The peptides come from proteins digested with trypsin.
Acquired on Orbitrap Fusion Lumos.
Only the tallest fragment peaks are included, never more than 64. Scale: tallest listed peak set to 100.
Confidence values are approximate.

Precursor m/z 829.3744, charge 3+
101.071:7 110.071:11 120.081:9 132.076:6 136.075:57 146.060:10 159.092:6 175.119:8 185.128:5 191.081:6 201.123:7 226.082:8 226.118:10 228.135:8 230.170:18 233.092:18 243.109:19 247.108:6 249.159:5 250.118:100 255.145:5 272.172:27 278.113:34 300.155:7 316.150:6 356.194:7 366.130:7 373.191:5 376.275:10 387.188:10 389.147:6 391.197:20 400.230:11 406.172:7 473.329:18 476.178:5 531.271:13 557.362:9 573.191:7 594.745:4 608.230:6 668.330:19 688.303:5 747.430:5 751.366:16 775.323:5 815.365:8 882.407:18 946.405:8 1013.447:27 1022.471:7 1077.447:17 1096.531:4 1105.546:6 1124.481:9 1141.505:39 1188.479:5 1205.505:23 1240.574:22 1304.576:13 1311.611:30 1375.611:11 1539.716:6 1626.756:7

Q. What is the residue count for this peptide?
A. The peptide has 20 residues.

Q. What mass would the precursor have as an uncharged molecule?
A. Subtract 1.00728 from the m/z and multiply the result by 3: 2485.101 Da.

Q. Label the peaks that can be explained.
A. 101.07 = imm. Q, 110.07 = imm. H, 136.08 = imm. Y, 175.12 = y1, 185.13 = int IA, 226.12 = int QP, 228.14 = int IN, 243.11 = int NQ, 250.12 = a2, 255.15 = y2-NH3, 272.17 = y2, 278.11 = b2, 300.16 = int DIA, 316.15 = int SDI, 356.19 = int INQ, 366.13 = int YSD, 373.19 = b3-H2O, 387.19 = int SDIA, 391.20 = b3, 400.23 = y3, 406.17 = int NQY, 531.27 = y4, 594.75 = y9-NH3(2+), 668.33 = y5, 688.30 = y11(2+), 751.37 = y6-CH4SO, 815.37 = y6, 882.41 = y7-CH4SO, 946.41 = y7, 1013.45 = y8-CH4SO, 1077.45 = y8, 1141.51 = y9-CH4SO, 1188.48 = y9-NH3, 1205.51 = y9, 1240.57 = y10-CH4SO, 1304.58 = y10, 1311.61 = y11-CH4SO, 1375.61 = y11, 1539.72 = y13-CH4SO, 1626.76 = y14-CH4SO

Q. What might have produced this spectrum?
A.
- NYINQYSDIAVQMMM[Oxidation]HMQPR (prob. 95%)

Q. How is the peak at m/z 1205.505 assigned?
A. The peak at m/z 1205.505 is assigned to y9, which represents the last 9 residues (QMMMHMQPR), charge 1+.

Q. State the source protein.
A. Prosaposin (PSAP, A0ABI7YHN0), residues 290 to 309.

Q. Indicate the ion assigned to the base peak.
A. The peak at m/z 250.118 is a2: the first 2 residues (NY), charge 1+, minus CO.

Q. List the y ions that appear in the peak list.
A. y1, y2, y3, y4, y5, y6, y7, y8, y9, y10 and y11.